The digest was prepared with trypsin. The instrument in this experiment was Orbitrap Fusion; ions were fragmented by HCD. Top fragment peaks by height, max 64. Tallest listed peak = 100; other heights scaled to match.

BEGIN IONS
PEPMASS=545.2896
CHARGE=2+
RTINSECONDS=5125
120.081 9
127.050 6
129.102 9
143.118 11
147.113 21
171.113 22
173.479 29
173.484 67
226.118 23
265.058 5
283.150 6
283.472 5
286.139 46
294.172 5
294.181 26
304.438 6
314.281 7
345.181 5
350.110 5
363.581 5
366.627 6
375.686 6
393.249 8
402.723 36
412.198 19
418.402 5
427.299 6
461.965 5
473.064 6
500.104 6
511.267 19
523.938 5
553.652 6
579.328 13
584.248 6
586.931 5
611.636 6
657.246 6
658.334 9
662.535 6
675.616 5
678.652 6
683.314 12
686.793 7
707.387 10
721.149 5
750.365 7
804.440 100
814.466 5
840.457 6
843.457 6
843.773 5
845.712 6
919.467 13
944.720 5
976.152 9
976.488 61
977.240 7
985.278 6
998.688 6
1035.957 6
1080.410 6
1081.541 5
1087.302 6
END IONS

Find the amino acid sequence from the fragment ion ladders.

At charge 2+, a precursor m/z of 545.2896 gives a neutral mass of 1088.565 Da.

The y series is read from the C-terminus and starts from water plus a proton (19.018):
y1 147.113: +128.095 = K
y2 294.181: +147.068 = F
y3 393.249: +99.068 = V
y4 579.328: +186.079 = W
y5 707.387: +128.059 = Q
y6 804.440: +97.053 = P
y7 919.467: +115.027 = D
y8 976.488: +57.021 = G
Interval from the last y ion to the full peptide (MH+): 113.08 = L/I

The b ions, taken from the N-terminus, build up from a proton (1.007):
b2 171.113: +170.106 = a gap consistent with A + V, or G + L/I
b3 286.139: +115.026 = D

The peptide that matches is IGDPQWVFK, with a calculated mass of 1088.565 Da. Note that the steps do not separate L from I.

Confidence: high, 99%
Matched peaks: 147.113 = y1; 294.181 = y2; 393.249 = y3; 579.328 = y4; 707.387 = y5; 804.440 = y6; 402.723 = y6^2; 919.467 = y7; 976.488 = y8; 171.113 = b2; 286.139 = b3; 129.102 = y1-H2O; 143.118 = a2; 226.118 = internal-PQ; 412.198 = internal-PQW; 511.267 = internal-PQWV; 658.334 = internal-PQWVF; 120.081 = imm. F